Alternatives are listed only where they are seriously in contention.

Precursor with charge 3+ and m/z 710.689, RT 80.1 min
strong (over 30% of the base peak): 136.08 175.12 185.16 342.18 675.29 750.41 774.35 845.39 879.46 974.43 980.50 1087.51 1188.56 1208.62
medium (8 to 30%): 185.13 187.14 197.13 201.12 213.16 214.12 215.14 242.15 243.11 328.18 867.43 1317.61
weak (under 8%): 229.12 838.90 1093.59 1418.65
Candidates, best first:
1. VNQIGSLTETLEAVEM(+31.99)AHR [85%]
2. something unlisted [15%]
Mods: dioxidation on M16 | Molecular formula: C88H148N26O33S | Theoretical neutral mass: 2129.0423 Da | Backbone bonds with an ion: 11 of 18 | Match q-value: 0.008 | Observed mass: 2129.045 Da | Residues the ladder does not order: V1-N2, I4-L7, E15-H18
Ion assignments:
mz,ion
175.12,y1
187.14,int. LT-CO
197.13,int. LT-H2O
201.12,int. SL
214.12,b2
215.14,int. LT
229.12,int. VE
242.15,int. QI
243.11,int. NQ
342.18,b3
675.29,y5
774.35,y6
845.39,y7
974.43,y8
1087.51,y9
1188.56,y10
1317.61,y11
1418.65,y12

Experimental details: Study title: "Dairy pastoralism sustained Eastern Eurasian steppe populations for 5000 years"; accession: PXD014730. Sample details: organism: Homo sapiens (ancient); material: dental calculus; extract: demineralized, SP3 protein extraction. The protease here was trypsin. MS/MS acquired on Q Exactive.